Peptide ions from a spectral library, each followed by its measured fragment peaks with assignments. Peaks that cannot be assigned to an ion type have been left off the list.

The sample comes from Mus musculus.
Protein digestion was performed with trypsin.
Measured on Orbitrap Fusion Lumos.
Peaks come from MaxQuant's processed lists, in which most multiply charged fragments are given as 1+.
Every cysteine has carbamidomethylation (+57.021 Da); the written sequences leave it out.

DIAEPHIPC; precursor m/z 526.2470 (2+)
110.071 2 imm H
179.049 4 y1
201.124 100 a2
229.119 23 b2
276.102 18 y2
300.156 5 b3
348.204 19 int PHI
389.187 4 y3
435.201 19 int AEPH
477.248 4 int EPHI
623.302 14 y5
823.383 12 y7
Match confidence: 99%

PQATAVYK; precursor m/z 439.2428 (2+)
147.113 63 y1
198.124 26 a2
226.119 97 b2
297.156 30 b3
310.176 77 y2
343.199 17 int ATAV
398.205 14 b4
409.242 21 y3
451.228 16 b5-H2O
469.240 27 b5
568.308 21 b6
581.331 21 y5
652.365 100 y6
763.395 55 y7-NH3
780.421 76 y7
877.477 89 parent
Match confidence: 99%

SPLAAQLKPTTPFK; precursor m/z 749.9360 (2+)
129.102 13 y1-H2O
147.113 16 y1
157.097 17 a2
185.092 25 b2
199.107 7 int PT
245.128 12 int PF
271.141 9 int AAQ
280.167 12 b3-H2O
282.182 7 int PLA
298.177 35 b3
341.221 10 a4
369.214 39 b4
391.235 43 y3
412.254 8 a5
440.248 15 b5
550.294 7 b6-H2O
568.310 21 b6
601.347 22 y11²⁺
672.378 8 y6-H2O
681.393 17 b7
690.383 81 y6
706.417 15 y13²⁺
818.477 40 y7
931.563 38 y8
1042.598 19 y9-NH3
1059.624 21 y9
1108.635 12 b11
1130.656 73 y10
1201.690 47 y11
1314.779 24 y12
1498.865 100 parent
Match confidence: 99%

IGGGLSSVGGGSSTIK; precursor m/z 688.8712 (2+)
257.162 27 a4
285.157 32 b4
649.354 16 y7
706.375 95 y8
805.443 31 y9
892.474 56 y10
979.507 100 y11
1092.589 10 y12
1206.635 12 y14
1263.656 27 y15
Match confidence: 99%